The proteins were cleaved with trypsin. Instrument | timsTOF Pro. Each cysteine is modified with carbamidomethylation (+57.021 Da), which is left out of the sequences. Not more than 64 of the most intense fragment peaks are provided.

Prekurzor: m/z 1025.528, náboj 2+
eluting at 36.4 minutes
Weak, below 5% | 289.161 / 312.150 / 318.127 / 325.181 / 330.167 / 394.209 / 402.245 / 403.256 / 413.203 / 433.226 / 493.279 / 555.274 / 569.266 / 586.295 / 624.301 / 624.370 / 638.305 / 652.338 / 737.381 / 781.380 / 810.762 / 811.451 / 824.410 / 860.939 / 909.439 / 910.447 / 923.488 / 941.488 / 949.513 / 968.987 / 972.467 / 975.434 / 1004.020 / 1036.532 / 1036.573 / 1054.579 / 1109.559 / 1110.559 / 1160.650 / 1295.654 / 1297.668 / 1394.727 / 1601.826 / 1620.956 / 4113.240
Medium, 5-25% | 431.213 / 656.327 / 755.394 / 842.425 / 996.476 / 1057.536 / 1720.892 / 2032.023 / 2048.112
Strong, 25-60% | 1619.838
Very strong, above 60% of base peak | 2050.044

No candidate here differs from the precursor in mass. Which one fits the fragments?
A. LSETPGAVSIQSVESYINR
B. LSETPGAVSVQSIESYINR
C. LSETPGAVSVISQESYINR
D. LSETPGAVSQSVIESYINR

Answer: C, LSETPGAVSVISQESYINR. How many b and y ions does each candidate match? 15 for A, 18 for B, 21 for C and 16 for D.

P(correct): 0.99
Identified fragments: y2 at 289.161; b3-H2O at 312.150; internal SET at 318.127; b3 at 330.167; y3 at 402.245; b4-H2O at 413.203; b4 at 431.213; y9 2+ at 555.274; b7-H2O at 638.305; y5 at 652.338; b7 at 656.327; b8-H2O at 737.381; b8 at 755.394; y6 at 781.380; b9-H2O at 824.410; b9 at 842.425; y16 2+ at 860.939; y7 at 909.439; y7 isotope at 910.447; b10-H2O at 923.488; b10 at 941.488; y18 2+ at 968.987; y8 at 996.476; b11-H2O at 1036.573; b11 at 1054.579; y9 at 1109.559; y9 isotope at 1110.559; y11 at 1295.654; y12 at 1394.727; y15-H2O at 1601.826; y15 at 1619.838; y16 at 1720.892; parent at 2050.044